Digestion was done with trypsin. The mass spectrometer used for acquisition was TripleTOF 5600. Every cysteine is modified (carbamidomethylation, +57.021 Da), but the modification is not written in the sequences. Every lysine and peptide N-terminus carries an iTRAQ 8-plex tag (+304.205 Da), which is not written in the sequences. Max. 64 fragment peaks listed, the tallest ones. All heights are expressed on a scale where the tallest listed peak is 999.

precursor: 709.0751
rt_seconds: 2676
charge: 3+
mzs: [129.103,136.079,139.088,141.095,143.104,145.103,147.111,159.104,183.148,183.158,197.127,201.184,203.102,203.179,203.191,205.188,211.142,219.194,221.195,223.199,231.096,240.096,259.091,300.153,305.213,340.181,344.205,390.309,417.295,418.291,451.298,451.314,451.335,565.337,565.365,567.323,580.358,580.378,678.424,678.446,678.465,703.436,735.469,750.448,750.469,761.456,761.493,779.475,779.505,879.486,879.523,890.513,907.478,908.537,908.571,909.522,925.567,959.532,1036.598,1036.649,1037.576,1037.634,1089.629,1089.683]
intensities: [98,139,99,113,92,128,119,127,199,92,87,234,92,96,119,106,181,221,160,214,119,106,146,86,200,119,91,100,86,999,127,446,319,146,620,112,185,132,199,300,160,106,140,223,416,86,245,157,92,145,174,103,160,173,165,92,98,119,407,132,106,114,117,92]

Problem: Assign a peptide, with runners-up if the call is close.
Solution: IFLTEQPLEGLEK 99%

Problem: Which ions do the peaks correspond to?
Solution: 300.15 = int LEG | 305.21 = tag ion | 390.31 = a1 | 418.29 = b1 | 451.31 = y1 | 565.37 = b2 | 580.36 = y2 | 678.45 = b3 | 750.47 = y4 | 761.49 = b4-H2O | 779.51 = b4 | 879.52 = y5 | 890.51 = b5-H2O | 908.54 = b5 | 1036.60 = b6 | 1089.63 = y7